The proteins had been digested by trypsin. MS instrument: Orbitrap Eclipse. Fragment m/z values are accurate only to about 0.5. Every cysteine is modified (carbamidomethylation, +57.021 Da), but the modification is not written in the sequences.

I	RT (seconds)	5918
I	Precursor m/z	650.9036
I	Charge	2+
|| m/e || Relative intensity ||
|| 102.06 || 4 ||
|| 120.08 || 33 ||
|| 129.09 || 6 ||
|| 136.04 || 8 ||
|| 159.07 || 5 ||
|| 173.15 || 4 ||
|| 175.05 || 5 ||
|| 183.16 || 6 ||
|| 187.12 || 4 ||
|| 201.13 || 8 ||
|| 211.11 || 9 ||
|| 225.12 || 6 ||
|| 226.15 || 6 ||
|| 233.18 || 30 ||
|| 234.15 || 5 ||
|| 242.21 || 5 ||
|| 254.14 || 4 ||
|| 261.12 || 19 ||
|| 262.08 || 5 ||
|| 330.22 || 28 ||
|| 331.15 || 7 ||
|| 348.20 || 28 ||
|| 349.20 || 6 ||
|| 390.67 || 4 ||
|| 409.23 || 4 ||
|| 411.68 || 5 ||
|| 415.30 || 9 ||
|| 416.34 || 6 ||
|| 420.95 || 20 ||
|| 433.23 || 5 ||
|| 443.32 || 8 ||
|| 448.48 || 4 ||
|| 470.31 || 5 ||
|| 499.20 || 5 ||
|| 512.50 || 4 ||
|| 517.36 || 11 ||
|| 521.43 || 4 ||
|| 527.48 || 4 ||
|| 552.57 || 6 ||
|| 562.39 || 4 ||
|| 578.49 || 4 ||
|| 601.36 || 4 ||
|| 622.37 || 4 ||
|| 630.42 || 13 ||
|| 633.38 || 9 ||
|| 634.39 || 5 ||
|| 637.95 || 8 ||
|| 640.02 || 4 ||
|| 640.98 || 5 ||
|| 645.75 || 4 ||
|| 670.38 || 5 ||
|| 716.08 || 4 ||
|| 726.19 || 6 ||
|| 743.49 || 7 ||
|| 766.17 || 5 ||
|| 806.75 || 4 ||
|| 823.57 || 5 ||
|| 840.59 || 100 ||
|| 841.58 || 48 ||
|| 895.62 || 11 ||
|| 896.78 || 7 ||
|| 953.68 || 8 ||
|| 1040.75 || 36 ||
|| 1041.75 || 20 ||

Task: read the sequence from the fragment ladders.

Neutral mass 1299.793 Da (precursor m/z 650.9036, 2+).

y series | from C-terminus | start H2O + H+ (19.018):
y1 175.05: +156.03 = R
y3 416.34: +241.29 = a gap that may be K/Q + L/I (this step gives no order)
y4 517.36: +101.02 = T
y5 630.42: +113.06 = L/I
y6 743.49: +113.07 = L/I
y7 840.59: +97.10 = P
y8 953.68: +113.09 = L/I
y9 1040.75: +87.07 = S
What is left from the last y ion to MH+: 260.05 = a gap that may be E + M, or F + L/I, or L/I + M(+15.99), or P + Y (this step gives no order)

b series, read from the N-terminus, beginning at a proton (1.007):
b2 261.12: +260.11 = a gap that may be E + M, or F + L/I, or L/I + M(+15.99), or P + Y (this step gives no order)
b3 348.20: +87.08 = S

Putting the steps together: <gap 260.11>SLPLLT<gap 241.29>R. This is not a full sequence. Mass does not tell L from I, so L stands for either.

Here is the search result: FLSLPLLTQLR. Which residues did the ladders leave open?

260.11 Da is FL, whose residues add up to 260.152.
241.29 Da is QL, whose residues add up to 241.143.
The whole peptide comes to 1299.791 Da, against 1299.793 measured.

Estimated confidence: 99%
Ion assignments: y1 = 175.05, a2 = 233.18, b2 = 261.12, b3-H2O = 330.22, b3 = 348.20, y3 = 416.34, y7^2 = 420.95, a4 = 433.23, b4-H2O = 443.32, y4 = 517.36, y5 = 630.42, y6 = 743.49, y7-NH3 = 823.57, y7 = 840.59, y7 M+1 = 841.58, y8 = 953.68, y9 = 1040.75, y9 M+1 = 1041.75